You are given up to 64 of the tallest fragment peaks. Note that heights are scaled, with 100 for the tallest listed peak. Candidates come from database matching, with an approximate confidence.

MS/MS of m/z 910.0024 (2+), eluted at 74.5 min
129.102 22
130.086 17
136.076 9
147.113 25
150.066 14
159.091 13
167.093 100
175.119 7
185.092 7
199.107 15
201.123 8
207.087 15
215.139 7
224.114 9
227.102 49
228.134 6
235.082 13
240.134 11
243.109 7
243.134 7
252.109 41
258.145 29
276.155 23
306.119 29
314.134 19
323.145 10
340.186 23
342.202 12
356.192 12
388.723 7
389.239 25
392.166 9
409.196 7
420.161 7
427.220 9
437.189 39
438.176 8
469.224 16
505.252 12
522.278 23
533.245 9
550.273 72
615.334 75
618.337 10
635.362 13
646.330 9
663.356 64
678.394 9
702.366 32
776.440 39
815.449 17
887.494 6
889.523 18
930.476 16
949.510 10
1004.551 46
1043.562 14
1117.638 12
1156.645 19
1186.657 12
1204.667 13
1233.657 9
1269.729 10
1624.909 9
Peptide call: H[Carbamidomethyl]GANLILLDISPEIEK (tentative, 45%); [Carbamidomethyl]-HGANLILLDISPEIEK (tentative, 40%)
The fragments leave the site open.
Source protein: Oxidoreductase UcpA (ucpA, Q8XBJ4); Protein positions: 29-44; Organism: Escherichia coli; Neutral mass: 1817.990 Da
Interpreted peaks for the leading candidate: 129.102 (y1-H2O), 130.086 (y1-NH3), 147.113 (y1), 167.093 (a1), 185.092 (internal-SP), 199.107 (internal-PE-CO), 201.123 (internal-IS), 215.139 (internal-EI-CO), 224.114 (a2), 227.102 (internal-PE), 228.134 (internal-NL), 243.109 (internal-GAN), 243.134 (internal-EI), 252.109 (b2), 258.145 (y2-H2O), 276.155 (y2), 314.134 (internal-SPE), 323.145 (b3), 340.186 (internal-PEI), 342.202 (internal-LLD), 356.192 (internal-GANL), 389.239 (y3), 409.196 (a4), 420.161 (b4-NH3), 427.220 (internal-ISPE), 437.189 (b4), 522.278 (a5), 533.245 (b5-NH3), 550.273 (b5), 615.334 (y5), 635.362 (y11++), 646.330 (b6-NH3), 663.356 (b6), 702.366 (y6), 776.440 (b7), 815.449 (y7), 889.523 (b8), 930.476 (y8), 1004.551 (b9), 1043.562 (y9), 1117.638 (b10), 1156.645 (y10), 1186.657 (b11-H2O), 1204.667 (b11), 1269.729 (y11), 1624.909 (y15)

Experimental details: Biological source: Escherichia coli. The proteins underwent trypsin digestion. Mass spectrometer Q Exactive, fragmentation HCD.